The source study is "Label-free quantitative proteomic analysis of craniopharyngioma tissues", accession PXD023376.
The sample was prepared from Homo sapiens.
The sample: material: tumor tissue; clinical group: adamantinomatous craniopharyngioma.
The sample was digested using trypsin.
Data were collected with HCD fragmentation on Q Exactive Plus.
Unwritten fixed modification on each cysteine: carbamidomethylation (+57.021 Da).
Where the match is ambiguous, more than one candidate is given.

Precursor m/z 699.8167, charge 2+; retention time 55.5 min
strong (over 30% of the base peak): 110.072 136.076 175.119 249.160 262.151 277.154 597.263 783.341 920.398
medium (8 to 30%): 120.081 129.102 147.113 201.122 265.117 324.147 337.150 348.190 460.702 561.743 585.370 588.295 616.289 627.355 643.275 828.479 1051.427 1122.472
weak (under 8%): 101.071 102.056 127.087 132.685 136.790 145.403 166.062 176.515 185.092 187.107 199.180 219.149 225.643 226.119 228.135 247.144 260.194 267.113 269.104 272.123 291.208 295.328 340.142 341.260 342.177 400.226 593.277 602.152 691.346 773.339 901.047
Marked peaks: y1 +R at 175.119 | y2 +S at 262.151 | y5 +GYD at 597.263 | y6 +W at 783.341 | y7 +H at 920.398 | y7++ at 460.702 | y9 +AM at 1122.472 | y9++ at 561.743 | y10++ +Y at 643.275 | b2 +IY at 277.154 | b3 +A at 348.190 | b5 +MH at 616.289 | a2 at 249.160 | a5 at 588.295 | internal MH at 269.104 | internal HW at 324.147 | internal AMH at 340.142 | imm H at 110.072 | imm Y at 136.076
Best candidate: IYAMHWGYDSR
Est. probability: 99%
Also possible: none close
PTMs: none; Chemical formula: C64H87N17O17S; Calculated monoisotopic mass: 1397.6187 Da; Precursor error: +0.1 ppm; Bonds covered: 8 of 10; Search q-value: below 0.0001; Protein match: Guanine nucleotide-binding protein subunit beta-4 (GNB4, Q9HAV0); Protein's organism: Homo sapiens; Neutral mass: 1397.619 Da